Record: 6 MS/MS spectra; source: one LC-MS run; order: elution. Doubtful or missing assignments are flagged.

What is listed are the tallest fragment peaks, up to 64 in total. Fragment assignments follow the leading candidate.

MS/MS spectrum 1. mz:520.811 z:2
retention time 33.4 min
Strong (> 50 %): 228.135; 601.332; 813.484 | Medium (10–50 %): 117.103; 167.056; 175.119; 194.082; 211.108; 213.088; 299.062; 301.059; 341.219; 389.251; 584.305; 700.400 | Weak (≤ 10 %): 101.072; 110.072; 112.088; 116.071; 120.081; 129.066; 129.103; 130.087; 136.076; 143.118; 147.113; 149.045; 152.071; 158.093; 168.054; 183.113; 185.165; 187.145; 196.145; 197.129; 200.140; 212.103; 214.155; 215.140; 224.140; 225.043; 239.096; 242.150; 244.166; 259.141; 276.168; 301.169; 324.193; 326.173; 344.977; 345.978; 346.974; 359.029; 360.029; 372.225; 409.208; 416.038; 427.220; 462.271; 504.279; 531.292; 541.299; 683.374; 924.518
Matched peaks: [(175.119, "y(1) +R"), (276.168, "y(2) +T"), (389.251, "y(3) +L"), (504.279, "y(4) +D"), (601.332, "y(5) +P"), (301.169, "y(5)²⁺"), (700.400, "y(6) +V"), (813.484, "y(7) +I"), (228.135, "b(2) +VQ"), (341.219, "b(3) +I"), (158.093, "y(1)-NH3"), (259.141, "y(2)-NH3"), (372.225, "y(3)-NH3"), (584.305, "y(5)-NH3"), (683.374, "y(6)-NH3"), (924.518, "y(8)-NH3"), (462.271, "y(8)-H2O²⁺"), (211.108, "b(2)-NH3"), (324.193, "b(3)-NH3"), (200.140, "a(2)"), (187.145, "LT-CO internal"), (197.129, "VP internal"), (213.088, "PD internal"), (214.155, "QI-CO internal"), (215.140, "LT internal"), (242.150, "QI internal"), (326.173, "PDL internal"), (427.220, "PDLT internal"), (101.072, "imm(Q)"), (112.088, "imm(R-NH3)")]
ID: VQIVPDLTR 99%
Chemical formula: C46H81N13O14

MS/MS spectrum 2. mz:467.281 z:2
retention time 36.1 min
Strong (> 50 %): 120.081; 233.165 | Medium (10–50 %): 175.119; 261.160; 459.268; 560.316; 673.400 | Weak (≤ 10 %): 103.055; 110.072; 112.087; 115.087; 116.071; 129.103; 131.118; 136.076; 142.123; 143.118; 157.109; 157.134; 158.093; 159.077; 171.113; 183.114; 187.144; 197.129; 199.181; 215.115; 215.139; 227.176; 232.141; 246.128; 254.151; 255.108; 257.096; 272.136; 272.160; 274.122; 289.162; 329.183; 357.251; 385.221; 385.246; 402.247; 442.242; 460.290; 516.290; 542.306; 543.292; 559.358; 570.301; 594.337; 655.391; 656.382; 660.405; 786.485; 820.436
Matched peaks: none made
ID: none found

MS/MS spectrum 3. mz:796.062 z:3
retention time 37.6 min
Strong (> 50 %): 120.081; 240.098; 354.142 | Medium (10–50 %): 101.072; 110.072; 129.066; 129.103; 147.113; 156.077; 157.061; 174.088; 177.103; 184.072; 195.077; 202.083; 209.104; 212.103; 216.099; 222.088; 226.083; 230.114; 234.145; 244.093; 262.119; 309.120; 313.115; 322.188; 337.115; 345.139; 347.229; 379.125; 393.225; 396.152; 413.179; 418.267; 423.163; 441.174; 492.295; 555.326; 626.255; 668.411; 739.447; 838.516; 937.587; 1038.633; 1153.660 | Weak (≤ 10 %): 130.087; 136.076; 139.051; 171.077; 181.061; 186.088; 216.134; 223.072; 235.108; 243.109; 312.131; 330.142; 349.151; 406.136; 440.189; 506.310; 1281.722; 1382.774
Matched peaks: [(147.113, "y(1) +K"), (234.145, "y(2) +S"), (347.229, "y(3) +L"), (418.267, "y(4) +A"), (555.326, "y(5) +H"), (668.411, "y(6) +L"), (739.447, "y(7) +A"), (838.516, "y(8) +V"), (937.587, "y(9) +V"), (1038.633, "y(10) +T"), (1153.660, "y(11) +D"), (1281.722, "y(12) +Q"), (1382.774, "y(13) +T"), (240.098, "b(2) +[Gln->pyro-Glu]-QQ"), (354.142, "b(3) +N"), (441.174, "b(4) +S"), (626.255, "b(6) +QG"), (129.103, "y(1)-H2O"), (130.087, "y(1)-NH3"), (216.134, "y(2)-H2O"), (222.088, "b(2)-H2O"), (223.072, "b(2)-NH3"), (337.115, "b(3)-NH3"), (423.163, "b(4)-H2O"), (212.103, "a(2)"), (413.179, "a(4)"), (174.088, "NS-CO internal"), (184.072, "NS-H2O internal"), (186.088, "QG internal"), (202.083, "NS internal"), (209.104, "HA internal"), (216.099, "SQ internal"), (230.114, "TQ internal"), (235.108, "FS internal"), (243.109, "QN internal"), (244.093, "QD internal"), (262.119, "GGF internal"), (312.131, "QNS-H2O internal"), (322.188, "ALH internal"), (330.142, "QNS internal"), (345.139, "TQD internal"), (349.151, "GGFS internal"), (393.225, "ALHA internal"), (101.072, "imm(Q)"), (110.072, "imm(H)"), (120.081, "imm(F)")]
ID: [Gln->pyro-Glu]-QQNSQGGFSSTQDTVVALHALSK 99%
Chemical formula: C101H160N30O37

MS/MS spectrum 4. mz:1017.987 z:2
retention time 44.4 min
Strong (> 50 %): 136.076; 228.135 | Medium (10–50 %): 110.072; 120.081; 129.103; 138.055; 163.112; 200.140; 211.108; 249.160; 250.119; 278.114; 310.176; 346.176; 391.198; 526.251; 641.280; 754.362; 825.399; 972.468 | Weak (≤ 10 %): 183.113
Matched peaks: [(310.176, "y(2) +YK"), (526.251, "y(4) +TD"), (641.280, "y(5) +D"), (754.362, "y(6) +L"), (825.399, "y(7) +A"), (972.468, "y(8) +F"), (228.135, "b(2) +IN"), (391.198, "b(3) +Y"), (129.103, "y(1)-H2O"), (211.108, "b(2)-NH3"), (200.140, "a(2)"), (250.119, "NY-CO internal"), (278.114, "NY internal"), (120.081, "imm(F)"), (136.076, "imm(Y)")]
ID: INYLDEDTVFALDTDYK 99%
Chemical formula: C92H135N19O33

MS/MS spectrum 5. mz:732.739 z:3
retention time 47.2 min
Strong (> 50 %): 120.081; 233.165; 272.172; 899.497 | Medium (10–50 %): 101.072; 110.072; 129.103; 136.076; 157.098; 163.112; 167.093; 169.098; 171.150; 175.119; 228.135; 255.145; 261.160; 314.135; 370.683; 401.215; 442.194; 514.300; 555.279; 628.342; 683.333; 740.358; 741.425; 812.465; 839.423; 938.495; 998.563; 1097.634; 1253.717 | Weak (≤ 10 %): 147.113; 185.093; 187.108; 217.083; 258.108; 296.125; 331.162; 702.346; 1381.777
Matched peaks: [(175.119, "y(1) +R"), (272.172, "y(2) +P"), (401.215, "y(3) +E"), (514.300, "y(4) +L"), (628.342, "y(5) +N"), (741.425, "y(6) +I"), (812.465, "y(7) +A"), (899.497, "y(8) +S"), (998.563, "y(9) +V"), (1097.634, "y(10) +V"), (1253.717, "y(12) +GV"), (1381.777, "y(13) +Q"), (261.160, "b(2) +FL"), (702.346, "b(6)"), (255.145, "y(2)-NH3"), (233.165, "a(2)"), (129.103, "GV-CO internal"), (157.098, "GV internal"), (169.098, "VS-H2O internal"), (185.093, "PS internal"), (187.108, "VS internal"), (217.083, "SE internal"), (228.135, "IN internal"), (258.108, "EQ internal"), (296.125, "PSE-H2O internal"), (314.135, "PSE internal"), (442.194, "PSEQ internal"), (555.279, "PSEQI internal"), (683.333, "PSEQIQ internal"), (101.072, "imm(Q)"), (120.081, "imm(F)")]
ID: FLPSEQIQGVVVSAINLEPR 99%
Chemical formula: C99H162N26O30

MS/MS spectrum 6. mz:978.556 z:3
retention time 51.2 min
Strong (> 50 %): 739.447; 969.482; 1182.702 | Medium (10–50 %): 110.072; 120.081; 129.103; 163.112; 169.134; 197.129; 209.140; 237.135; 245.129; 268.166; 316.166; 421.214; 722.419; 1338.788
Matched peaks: [(739.447, "y(7)"), (1182.702, "y(11)"), (1338.788, "y(13) +GV"), (237.135, "b(2) +HV"), (421.214, "b(8)²⁺"), (969.482, "b(9) +Q"), (722.419, "y(7)-NH3"), (209.140, "a(2)"), (169.134, "PV-CO internal"), (197.129, "PV internal"), (245.129, "PF internal"), (268.166, "PVA internal"), (316.166, "PFA internal"), (110.072, "imm(H)"), (120.081, "imm(F)")]
ID: HVSLEGFAQPVAVFLGVPFAKPPLGSLR 60%

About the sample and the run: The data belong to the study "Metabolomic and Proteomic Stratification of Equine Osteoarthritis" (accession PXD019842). Organism: Equus caballus. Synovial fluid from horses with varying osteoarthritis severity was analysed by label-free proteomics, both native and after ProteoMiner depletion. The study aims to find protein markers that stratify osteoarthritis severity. The sample: material: synovial fluid; extract: native (no depletion). Proteins were digested with trypsin. Acquired on Q Exactive.